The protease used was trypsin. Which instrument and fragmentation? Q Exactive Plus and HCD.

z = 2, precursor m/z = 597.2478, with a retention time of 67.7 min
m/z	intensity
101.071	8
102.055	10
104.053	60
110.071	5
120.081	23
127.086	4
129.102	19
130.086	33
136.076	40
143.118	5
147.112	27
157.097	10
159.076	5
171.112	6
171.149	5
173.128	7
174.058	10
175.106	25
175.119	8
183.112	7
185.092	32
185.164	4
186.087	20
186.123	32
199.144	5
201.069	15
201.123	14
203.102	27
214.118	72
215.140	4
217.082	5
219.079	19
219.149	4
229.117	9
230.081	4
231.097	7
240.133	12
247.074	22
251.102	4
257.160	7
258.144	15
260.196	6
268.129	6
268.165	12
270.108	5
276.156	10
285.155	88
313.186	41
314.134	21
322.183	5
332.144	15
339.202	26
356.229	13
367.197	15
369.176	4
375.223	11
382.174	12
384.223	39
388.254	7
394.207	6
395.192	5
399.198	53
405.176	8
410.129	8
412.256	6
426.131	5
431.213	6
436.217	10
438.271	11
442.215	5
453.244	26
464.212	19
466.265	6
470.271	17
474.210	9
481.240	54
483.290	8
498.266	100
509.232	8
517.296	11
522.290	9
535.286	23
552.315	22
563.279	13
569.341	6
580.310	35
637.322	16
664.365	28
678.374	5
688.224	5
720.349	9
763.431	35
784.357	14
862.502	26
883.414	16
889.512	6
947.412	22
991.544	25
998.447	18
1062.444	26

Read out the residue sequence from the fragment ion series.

Neutral precursor mass: 1192.481 Da, from m/z 597.2478 at charge 2+.

We read the y series from the C-terminus, starting from water plus a proton (19.018):
y1 147.112: +128.094 = K
y2 276.156: +129.044 = E
y3 375.223: +99.067 = V
y4 522.290: +147.067 = F
y5 637.322: +115.032 = D
y6 784.357: +147.035 = M(+15.99)
y7 947.412: +163.055 = Y
y8 1062.444: +115.032 = D
MH+ minus the last y ion: 131.04 = M

The assignment is MDYM(ox)DFVEK, and calculation gives its mass as 1192.478 Da.

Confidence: near certain
Ions assigned: 104.053 immonium M; 136.076 immonium Y; 130.086 y1-NH3; 147.112 y1; 1062.444 y8; 120.081 immonium F; 947.412 y7; 247.074 b2; 219.079 a2; 129.102 y1-H2O; 998.447 y8-CH4SO; 637.322 y5; 883.414 y7-CH4SO; 258.144 y2-H2O; 784.357 y6; 375.223 y3; 102.055 immonium E; 276.156 y2; 522.290 y4; 474.210 y7^2+; 426.131 internal-DYM(ox); 442.215 y7-CH4SO^2+
Probable second peptide in the scan: TTEVVFEQLK (2+, m/z 597.32): 203.102 b2; 260.196 y2; 332.144 b3; 388.254 y3; 431.213 b4; 517.296 y4; 664.365 y5; 763.431 y6; 862.502 y7; 991.544 y8